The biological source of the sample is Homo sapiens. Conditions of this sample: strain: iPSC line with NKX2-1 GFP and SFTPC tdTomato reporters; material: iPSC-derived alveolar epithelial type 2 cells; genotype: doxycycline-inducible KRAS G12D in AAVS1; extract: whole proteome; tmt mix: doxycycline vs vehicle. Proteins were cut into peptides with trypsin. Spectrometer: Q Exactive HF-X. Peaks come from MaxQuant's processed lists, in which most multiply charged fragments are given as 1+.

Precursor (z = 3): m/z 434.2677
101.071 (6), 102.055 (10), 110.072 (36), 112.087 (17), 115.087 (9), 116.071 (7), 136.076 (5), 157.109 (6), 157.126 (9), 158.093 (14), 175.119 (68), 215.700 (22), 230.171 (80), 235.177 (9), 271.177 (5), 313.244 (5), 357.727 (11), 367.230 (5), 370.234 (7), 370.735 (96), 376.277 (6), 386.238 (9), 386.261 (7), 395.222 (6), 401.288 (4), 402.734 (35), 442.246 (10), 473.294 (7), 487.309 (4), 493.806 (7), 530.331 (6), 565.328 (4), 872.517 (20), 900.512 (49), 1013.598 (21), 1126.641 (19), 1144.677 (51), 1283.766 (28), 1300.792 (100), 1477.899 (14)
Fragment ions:
m/z 175.12: y1
m/z 401.29: y3
m/z 530.33: y4
m/z 386.24: b4 2+
m/z 900.51: b5
m/z 1013.60: b6
m/z 157.11: y1-H2O
m/z 158.09: y1-NH3
m/z 271.18: y2-NH3
m/z 442.25: b5-NH3 2+
m/z 872.52: a5
m/z 1300.79: p
m/z 101.07: imm Q
m/z 102.06: imm E
m/z 112.09: imm R-NH3
m/z 230.17: tag ion
Candidates, best first:
- RK(tmt)QEELLR (99%)
PTMs: a TMT 6/10/11-plex tag on K2 | Calculated monoisotopic mass: 1299.7826 Da | Precursor mass error: -1.0 ppm | Share of listed intensity explained: 51% | Cleavages seen: 4 of 7 | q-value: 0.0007 | Organism: Homo sapiens | Measured neutral mass: 1299.781 Da